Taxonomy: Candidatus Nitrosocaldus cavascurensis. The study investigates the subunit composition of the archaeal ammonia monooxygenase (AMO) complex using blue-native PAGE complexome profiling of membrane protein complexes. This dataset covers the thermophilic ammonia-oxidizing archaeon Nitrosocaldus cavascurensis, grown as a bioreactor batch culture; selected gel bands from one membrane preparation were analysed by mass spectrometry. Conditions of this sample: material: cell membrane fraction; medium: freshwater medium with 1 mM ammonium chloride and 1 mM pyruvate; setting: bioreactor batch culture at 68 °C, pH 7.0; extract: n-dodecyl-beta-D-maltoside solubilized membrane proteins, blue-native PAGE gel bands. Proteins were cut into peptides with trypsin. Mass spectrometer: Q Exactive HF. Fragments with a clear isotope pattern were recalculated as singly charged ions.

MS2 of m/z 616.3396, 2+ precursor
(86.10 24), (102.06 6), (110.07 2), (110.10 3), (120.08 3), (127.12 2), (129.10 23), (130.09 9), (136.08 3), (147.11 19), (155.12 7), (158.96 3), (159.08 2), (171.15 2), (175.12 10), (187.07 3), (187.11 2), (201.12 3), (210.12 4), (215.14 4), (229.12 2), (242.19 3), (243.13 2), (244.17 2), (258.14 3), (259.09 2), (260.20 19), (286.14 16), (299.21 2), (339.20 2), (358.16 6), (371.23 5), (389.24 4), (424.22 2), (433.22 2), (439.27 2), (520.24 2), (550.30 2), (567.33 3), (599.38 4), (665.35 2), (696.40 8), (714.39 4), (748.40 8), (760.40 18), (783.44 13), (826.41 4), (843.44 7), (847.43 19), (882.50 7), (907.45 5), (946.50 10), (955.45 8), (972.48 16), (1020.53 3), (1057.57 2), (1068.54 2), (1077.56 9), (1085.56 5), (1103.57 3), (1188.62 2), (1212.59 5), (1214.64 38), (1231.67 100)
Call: [Delta:H(2)C(2)]-KGLNQFEELK 0.90
Precursor mass error: +3.1 ppm; Intensity explained: 57%; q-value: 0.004; Source protein: DUF350 domain-containing protein (NCAV_1138, A0A2K5ARN4); Protein positions: 119-128; Protein's organism: Candidatus Nitrosocaldus; Observed mass: 1230.665 Da; Order taken from the database: none
Matched peaks:
(86.10 24) = immonium L/I, (102.06 6) = immonium E, (110.07 2) = ?, (110.10 3) = ?, (120.08 3) = immonium F, (127.12 2) = a1, (129.10 23) = y1-H2O, (130.09 9) = y1-NH3, (136.08 3) = ?, (147.11 19) = y1, (155.12 7) = b1, (158.96 3) = ?, (159.08 2) = ?, (171.15 2) = ?, (175.12 10) = ?, (187.07 3) = ?, (187.11 2) = ?, (201.12 3) = ?, (210.12 4) = ?, (215.14 4) = ?, (229.12 2) = ?, (242.19 3) = y2-H2O, (243.13 2) = ?, (244.17 2) = ?, (258.14 3) = ?, (259.09 2) = ?, (260.20 19) = y2, (286.14 16) = ?, (299.21 2) = ?, (339.20 2) = ?, (358.16 6) = ?, (371.23 5) = y3-H2O, (389.24 4) = y3, (424.22 2) = ?, (433.22 2) = ?, (439.27 2) = b4, (520.24 2) = ?, (550.30 2) = b5-NH3, (567.33 3) = b5, (599.38 4) = ?, (665.35 2) = y5, (696.40 8) = ?, (714.39 4) = b6, (748.40 8) = ?, (760.40 18) = ?, (783.44 13) = ?, (826.41 4) = b7-NH3, (843.44 7) = b7, (847.43 19) = ?, (882.50 7) = ?, (907.45 5) = y7, (946.50 10) = ?, (955.45 8) = b8-NH3, (972.48 16) = b8, (1020.53 3) = y8, (1057.57 2) = a9, (1068.54 2) = b9-NH3, (1077.56 9) = y9, (1085.56 5) = b9, (1103.57 3) = ?, (1188.62 2) = ?, (1212.59 5) = ?, (1214.64 38) = ?, (1231.67 100) = precursor